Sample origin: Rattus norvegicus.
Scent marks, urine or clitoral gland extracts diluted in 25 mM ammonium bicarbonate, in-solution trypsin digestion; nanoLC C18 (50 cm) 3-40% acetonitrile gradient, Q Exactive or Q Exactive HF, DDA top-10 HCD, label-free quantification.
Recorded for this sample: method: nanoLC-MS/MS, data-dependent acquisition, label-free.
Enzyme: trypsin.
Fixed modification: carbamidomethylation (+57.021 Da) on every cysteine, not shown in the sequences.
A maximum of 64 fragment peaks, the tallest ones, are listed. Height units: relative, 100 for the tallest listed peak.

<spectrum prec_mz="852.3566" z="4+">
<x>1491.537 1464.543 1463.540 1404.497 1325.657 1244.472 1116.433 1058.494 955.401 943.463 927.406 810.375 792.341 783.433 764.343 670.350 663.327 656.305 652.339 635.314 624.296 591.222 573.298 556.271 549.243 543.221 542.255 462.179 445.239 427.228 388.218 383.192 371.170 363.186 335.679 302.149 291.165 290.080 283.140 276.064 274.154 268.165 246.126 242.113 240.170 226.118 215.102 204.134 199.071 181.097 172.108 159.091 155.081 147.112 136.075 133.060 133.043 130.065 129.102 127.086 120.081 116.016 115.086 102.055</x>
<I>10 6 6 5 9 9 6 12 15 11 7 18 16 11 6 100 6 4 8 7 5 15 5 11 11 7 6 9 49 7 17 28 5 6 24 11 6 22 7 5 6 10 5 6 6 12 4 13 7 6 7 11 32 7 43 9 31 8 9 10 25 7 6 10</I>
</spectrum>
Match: GYRGDGWYCECSPGFCEPGLDCLPQGPSGK
Estimated probability: 99%
Other contenders: none in contention
Modified residues: only the fixed ones
Elemental formula: C145H208N40O48S4
Precursor error: +0.7 ppm
Matched intensity: 85%
Backbone bonds with an ion: 17 of 29
Protein: Uromodulin (Umod, P27590)
Residues: 141-170
Ion assignments: [(102.055, "immonium E"), (120.081, "immonium F"), (127.086, "internal PG-CO"), (129.102, "y1-H2O"), (133.043, "immonium C(cam)"), (136.075, "immonium Y"), (147.112, "y1"), (155.081, "internal PG"), (159.091, "immonium W"), (204.134, "y2"), (226.118, "internal PQ"), (242.113, "internal SPG"), (268.165, "internal PGL"), (276.064, "internal DC"), (283.140, "internal PQG"), (290.080, "internal CE"), (291.165, "y3"), (302.149, "internal PGF"), (335.679, "y7²⁺"), (383.192, "internal PGLD"), (388.218, "y4"), (427.228, "y5-H2O"), (445.239, "y5"), (462.179, "internal PGFC"), (543.221, "internal PGLDC"), (549.243, "b5"), (556.271, "y6-NH3"), (573.298, "y6"), (591.222, "internal PGFCE"), (652.339, "y7-H2O"), (656.305, "internal PGLDCL"), (663.327, "y13²⁺"), (670.350, "y7"), (764.343, "a7"), (783.433, "y8"), (792.341, "b7"), (927.406, "a8"), (943.463, "y9"), (955.401, "b8"), (1058.494, "y10"), (1244.472, "b10"), (1325.657, "y13"), (1404.497, "b11"), (1463.540, "a12"), (1464.543, "a12+i"), (1491.537, "b12")]